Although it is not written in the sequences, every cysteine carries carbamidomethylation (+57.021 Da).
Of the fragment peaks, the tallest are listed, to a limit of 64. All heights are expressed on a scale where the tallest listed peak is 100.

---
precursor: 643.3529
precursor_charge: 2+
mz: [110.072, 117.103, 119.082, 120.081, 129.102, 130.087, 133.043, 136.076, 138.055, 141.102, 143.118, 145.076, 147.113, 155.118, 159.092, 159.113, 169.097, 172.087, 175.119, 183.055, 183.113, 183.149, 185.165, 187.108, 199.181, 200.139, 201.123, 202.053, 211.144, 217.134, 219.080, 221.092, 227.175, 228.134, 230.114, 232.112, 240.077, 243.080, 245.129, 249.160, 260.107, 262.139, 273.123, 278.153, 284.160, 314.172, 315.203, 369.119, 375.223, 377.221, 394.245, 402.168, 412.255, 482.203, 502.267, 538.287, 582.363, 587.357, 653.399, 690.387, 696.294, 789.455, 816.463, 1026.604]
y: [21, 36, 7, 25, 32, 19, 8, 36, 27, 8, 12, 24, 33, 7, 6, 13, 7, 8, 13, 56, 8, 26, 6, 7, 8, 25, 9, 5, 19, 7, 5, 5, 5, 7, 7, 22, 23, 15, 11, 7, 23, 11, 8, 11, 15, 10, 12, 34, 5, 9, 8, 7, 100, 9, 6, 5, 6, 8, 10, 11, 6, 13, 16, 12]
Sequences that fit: {"VCPLYAGLPPAK": 0.99}
Modifications: only the fixed ones
Monoisotopic mass: 1284.6900 Da
Precursor mass error: +0.9 ppm
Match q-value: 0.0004
Interpreted peaks:
ion	m/z
y4	412.255
imm Y	136.076
y1	147.113
y1-H2O	129.102
y2-H2O	200.139
b2	260.107
a2	232.112
y1-NH3	130.087
y8	816.463
y10	1026.604
y3	315.203
y7	653.399
y2-NH3	201.123
imm C(cam)	133.043
y4-H2O	394.245
int. PLYAG	502.267
y6	582.363

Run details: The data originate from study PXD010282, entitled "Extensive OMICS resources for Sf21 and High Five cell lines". The study's record names Spodoptera frugiperda and Trichoplusia ni. Conditions of this sample: strain: Sf21; material: cells; extract: tryptic peptides, high pH reversed-phase prefractionated; method: MaxQuant Andromeda peak list, HCD FTMS. Cleavage enzyme: trypsin. The peak lists were processed by MaxQuant, which moves fragments of known charge to their 1+ m/z.